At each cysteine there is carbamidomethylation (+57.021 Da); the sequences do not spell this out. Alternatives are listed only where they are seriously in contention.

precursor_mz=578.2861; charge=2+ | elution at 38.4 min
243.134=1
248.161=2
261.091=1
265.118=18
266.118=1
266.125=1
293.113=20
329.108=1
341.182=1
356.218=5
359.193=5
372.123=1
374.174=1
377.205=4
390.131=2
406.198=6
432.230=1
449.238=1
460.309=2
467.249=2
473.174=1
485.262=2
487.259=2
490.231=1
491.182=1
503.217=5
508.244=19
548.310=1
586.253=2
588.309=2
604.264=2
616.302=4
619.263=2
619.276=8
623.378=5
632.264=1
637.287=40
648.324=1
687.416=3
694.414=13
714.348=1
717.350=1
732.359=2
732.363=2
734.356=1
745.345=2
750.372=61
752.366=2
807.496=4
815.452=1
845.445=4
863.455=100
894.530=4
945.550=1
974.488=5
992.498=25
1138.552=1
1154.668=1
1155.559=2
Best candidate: YELLEMQ[Deamidated]TK
Match probability: 99%
Elemental formula: C51H82N10O18S
Precursor mass error: +4.1 ppm
Explained intensity: 84%
Bonds covered: 7 of 8
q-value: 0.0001
Protein's organism: Chryseobacterium nematophagum
Neutral mass: 1154.558 Da
Identified fragments:
- int EL, 243.13
- y2, 248.16
- int EM, 261.09
- a2, 265.12
- b2, 293.11
- int ELL, 356.22
- y3-H2O, 359.19
- int EMQ[Deamidated]-H2O, 372.12
- int LEM, 374.17
- y3, 377.21
- int EMQ[Deamidated], 390.13
- b3, 406.20
- y7++, 432.23
- int ELLE, 485.26
- int LLEM, 487.26
- y4-H2O, 490.23
- int EMQ[Deamidated]T, 491.18
- int LEMQ[Deamidated], 503.22
- y4, 508.24
- y5-H2O, 619.28
- y5, 637.29
- b5, 648.32
- y6-H2O, 732.36
- y6, 750.37
- y7-H2O, 845.45
- y7, 863.46
- y8-H2O, 974.49
- y8, 992.50
- precursor, 1155.56

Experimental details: The specimen is from Chryseobacterium nematophagum. Experimental condition: material: culture supernatant (secreted proteins); genotype: wild type; time: overnight culture; extract: TCA precipitation. Digest: trypsin. Which instrument? timsTOF HT.